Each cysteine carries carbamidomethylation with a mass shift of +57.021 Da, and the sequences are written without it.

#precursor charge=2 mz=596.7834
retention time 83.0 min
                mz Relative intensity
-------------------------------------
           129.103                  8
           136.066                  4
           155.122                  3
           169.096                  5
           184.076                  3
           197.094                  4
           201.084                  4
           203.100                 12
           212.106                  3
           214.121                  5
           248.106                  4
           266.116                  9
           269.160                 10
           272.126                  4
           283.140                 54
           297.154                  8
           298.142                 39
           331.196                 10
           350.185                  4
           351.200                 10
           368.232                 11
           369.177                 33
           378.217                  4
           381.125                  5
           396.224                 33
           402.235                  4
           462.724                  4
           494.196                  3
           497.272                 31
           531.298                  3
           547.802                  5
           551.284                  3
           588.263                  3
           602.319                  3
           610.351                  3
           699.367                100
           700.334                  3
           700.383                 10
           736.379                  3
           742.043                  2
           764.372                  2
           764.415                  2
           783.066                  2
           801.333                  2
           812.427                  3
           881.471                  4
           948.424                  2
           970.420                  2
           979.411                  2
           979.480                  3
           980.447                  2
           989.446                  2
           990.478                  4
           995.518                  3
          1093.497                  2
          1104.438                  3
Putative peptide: VNS[Phospho]IPAEAKPS, 99%
Modifications: phosphorylation on S3 | Chemical formula: C48H82N13O20P | Precursor error: -1.2 ppm | Intensity explained: 72% | Bond coverage: 7 of 10 | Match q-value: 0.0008 | Precursor neutral mass: 1191.552 Da | Cleavage: one end was not made by the enzyme | Order not fixed by the main ion series: S3-I4, A6-E7, P10-S11
Peak identities:
int PA 169.096
b2-NH3 197.094
y2 203.100
b2 214.121
int AEA 272.126
b3-H3PO4 283.140
int PAE 298.142
y3 331.196
y7 2+ 350.185
int PAEA 369.177
b4-H3PO4 396.224
y4 402.235
b4 494.196
int PAEAK 497.272
prec-H3PO4 2+ 547.802
prec-NH3 2+ 588.263
y6 602.319
y7 699.367
y9-H3PO4 881.471
b9 990.478
y10-H3PO4 995.518
y10 1093.497

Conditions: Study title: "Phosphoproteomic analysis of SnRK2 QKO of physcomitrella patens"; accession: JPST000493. The enzyme used for digestion was trypsin. Which instrument? TripleTOF 5600.